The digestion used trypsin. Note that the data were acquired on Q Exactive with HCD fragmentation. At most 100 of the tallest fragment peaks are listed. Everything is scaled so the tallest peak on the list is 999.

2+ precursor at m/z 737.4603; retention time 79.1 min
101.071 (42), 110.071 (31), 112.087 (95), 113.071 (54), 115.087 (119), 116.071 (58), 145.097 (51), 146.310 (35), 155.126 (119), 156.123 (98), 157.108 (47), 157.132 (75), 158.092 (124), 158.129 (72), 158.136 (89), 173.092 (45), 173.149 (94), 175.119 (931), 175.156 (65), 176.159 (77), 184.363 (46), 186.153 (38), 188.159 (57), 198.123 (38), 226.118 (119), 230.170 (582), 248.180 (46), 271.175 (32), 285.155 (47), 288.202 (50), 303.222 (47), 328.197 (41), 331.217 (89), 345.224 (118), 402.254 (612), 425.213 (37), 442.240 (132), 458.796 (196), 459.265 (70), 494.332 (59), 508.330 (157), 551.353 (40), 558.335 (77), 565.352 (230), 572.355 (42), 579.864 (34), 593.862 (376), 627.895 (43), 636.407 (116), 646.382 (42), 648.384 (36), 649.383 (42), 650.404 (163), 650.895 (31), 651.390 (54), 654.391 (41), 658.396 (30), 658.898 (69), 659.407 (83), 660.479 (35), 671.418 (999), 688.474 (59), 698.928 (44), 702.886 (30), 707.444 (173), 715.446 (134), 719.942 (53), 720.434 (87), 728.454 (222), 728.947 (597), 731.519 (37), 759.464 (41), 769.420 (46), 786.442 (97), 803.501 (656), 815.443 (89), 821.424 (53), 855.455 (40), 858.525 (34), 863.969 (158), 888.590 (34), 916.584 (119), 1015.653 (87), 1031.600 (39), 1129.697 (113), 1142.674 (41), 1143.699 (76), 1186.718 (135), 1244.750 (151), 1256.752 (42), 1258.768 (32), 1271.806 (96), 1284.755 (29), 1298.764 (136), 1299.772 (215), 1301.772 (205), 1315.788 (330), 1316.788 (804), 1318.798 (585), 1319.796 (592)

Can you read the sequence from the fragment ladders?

Converting the precursor at m/z 737.4603 (2+) to neutral mass gives 1472.906 Da.

y-ion series, C-terminus onward, starting at 19.018 (water plus a proton):
y1 175.119: +156.101 = R
y2 288.202: +113.083 = L/I
y3 345.224: +57.022 = G
y4 459.265: +114.041 = N
y5 558.335: +99.070 = V
y6 671.418: +113.083 = L/I
y7 786.442: +115.024 = D
y8 1143.699: +357.257 = K(+229.16)
From the final y ion to the full peptide (MH+): 330.21 = T with the terminal +229.16

b-ion ladder, read starting at the N-terminus, from a single proton (1.007):
b1 331.217: +330.210 = T with the terminal +229.16
b2 688.474: +357.257 = K(+229.16)
b3 803.501: +115.027 = D
b4 916.584: +113.083 = L/I
b5 1015.653: +99.069 = V
b6 1129.697: +114.044 = N
b7 1186.718: +57.021 = G
From the last b ion to the whole peptide (MH+ - H2O): 269.18 = tentatively L/I + R, order unknown

The match is (tmt)-TK(tmt)DIVNGLR (calculated mass 1472.908 Da). Caveat: nothing in these steps tells L from I.

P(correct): 99%
Fragment annotation: 112.09 -> R-NH3 immonium | 157.11 -> y1-H2O | 158.09 -> y1-NH3 | 175.12 -> y1 | 230.17 -> whole tag | 271.18 -> y2-NH3 | 285.16 -> internal-NGL | 288.20 -> y2 | 303.22 -> a1 | 328.20 -> y3-NH3 | 331.22 -> b1 | 345.22 -> y3 | 442.24 -> y4-NH3 | 458.80 -> b4²⁺ | 459.27 -> y4 | 508.33 -> b5²⁺ | 558.34 -> y5 | 565.35 -> b6²⁺ | 572.36 -> y8²⁺ | 593.86 -> b7²⁺ | 650.40 -> b8²⁺ | 654.39 -> y6-NH3 | 660.48 -> a2 | 671.42 -> y6 | 688.47 -> b2 | 728.45 -> parent-H2O²⁺ | 728.95 -> parent-NH3²⁺ | 769.42 -> y7-NH3 | 786.44 -> y7 | 803.50 -> b3 | 888.59 -> a4 | 916.58 -> b4 | 1015.65 -> b5 | 1129.70 -> b6 | 1143.70 -> y8 | 1186.72 -> b7